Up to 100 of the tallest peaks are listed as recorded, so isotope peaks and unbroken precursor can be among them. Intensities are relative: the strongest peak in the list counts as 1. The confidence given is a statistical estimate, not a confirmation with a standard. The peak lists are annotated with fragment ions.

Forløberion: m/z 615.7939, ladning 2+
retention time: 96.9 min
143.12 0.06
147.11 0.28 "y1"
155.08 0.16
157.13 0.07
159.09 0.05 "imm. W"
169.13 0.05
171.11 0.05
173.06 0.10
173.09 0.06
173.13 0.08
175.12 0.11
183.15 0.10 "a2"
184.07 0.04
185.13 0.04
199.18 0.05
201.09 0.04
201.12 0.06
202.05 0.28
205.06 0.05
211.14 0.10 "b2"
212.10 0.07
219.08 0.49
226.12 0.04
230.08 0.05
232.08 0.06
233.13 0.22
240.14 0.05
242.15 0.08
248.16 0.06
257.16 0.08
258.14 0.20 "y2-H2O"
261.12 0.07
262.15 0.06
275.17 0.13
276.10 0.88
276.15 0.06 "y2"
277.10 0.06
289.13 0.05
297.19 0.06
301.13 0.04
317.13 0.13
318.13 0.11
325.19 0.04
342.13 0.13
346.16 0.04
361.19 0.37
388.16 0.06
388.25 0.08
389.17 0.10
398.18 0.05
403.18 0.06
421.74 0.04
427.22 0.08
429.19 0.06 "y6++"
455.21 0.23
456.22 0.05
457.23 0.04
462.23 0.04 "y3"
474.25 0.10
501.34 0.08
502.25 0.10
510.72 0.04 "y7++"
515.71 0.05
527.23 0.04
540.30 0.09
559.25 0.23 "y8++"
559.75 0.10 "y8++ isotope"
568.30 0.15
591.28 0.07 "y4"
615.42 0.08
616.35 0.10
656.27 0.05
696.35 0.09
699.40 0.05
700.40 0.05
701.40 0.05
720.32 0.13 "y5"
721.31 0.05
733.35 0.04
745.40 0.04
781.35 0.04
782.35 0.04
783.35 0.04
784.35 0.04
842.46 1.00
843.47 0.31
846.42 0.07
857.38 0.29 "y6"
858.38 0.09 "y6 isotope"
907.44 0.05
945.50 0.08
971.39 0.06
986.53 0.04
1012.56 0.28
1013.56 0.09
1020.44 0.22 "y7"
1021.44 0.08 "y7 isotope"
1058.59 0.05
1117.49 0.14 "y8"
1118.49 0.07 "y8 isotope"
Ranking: {"IPYHEEWEK": "confident"}
Modifications: none | Error: +1.3 ppm | Intensity explained: 21% | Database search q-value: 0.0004 | From protein: Long-chain specific acyl-CoA dehydrogenase, mitochondrial (Acadl, P15650) | Protein's organism: Rattus norvegicus | Neutral mass: 1229.573 Da | Specificity: one end was not made by the enzyme

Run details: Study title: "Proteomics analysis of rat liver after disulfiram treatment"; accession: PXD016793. Organism(s): Rattus norvegicus. Sample details: strain: Sprague-Dawley; material: liver; treatment: none (standard diet alone); dose: 0 mg/kg body weight; medium: standard diet; time: 12 weeks. The protein sample was treated with trypsin for digestion. The fragmentation method was HCD, and the measurements were made on Q Exactive.